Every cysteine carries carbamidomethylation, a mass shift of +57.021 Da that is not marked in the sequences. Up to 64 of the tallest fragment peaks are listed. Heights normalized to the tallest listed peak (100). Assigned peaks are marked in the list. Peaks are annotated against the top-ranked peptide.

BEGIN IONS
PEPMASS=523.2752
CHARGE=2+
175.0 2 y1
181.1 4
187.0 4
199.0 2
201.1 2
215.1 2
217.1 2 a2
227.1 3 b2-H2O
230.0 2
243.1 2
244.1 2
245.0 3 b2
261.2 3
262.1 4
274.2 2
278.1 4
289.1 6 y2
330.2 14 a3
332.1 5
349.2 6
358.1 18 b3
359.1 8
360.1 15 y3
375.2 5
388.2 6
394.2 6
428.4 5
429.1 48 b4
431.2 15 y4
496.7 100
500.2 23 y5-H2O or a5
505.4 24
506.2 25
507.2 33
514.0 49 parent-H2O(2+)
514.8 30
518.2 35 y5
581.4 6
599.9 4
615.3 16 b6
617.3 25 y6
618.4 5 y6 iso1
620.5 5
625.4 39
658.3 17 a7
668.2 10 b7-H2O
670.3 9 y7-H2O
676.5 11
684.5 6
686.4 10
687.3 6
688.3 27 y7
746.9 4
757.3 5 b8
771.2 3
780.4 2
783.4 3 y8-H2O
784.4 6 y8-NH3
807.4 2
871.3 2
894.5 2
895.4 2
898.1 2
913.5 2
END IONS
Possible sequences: {"N(-17.03)FIAVSAANR": 0.65}
Measured neutral mass: 1044.536 Da

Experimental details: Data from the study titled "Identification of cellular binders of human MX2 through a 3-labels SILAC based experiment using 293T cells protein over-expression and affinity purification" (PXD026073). Taxon: Homo sapiens. Sample conditions: strain: 293T; material: cell lysate; extract: streptavidin affinity purification. Peptides were generated by digestion with trypsin. Tandem mass spectra were obtained on LTQ Orbitrap Velos. Fragments were measured at unit resolution, so match them within 0.5 m/z.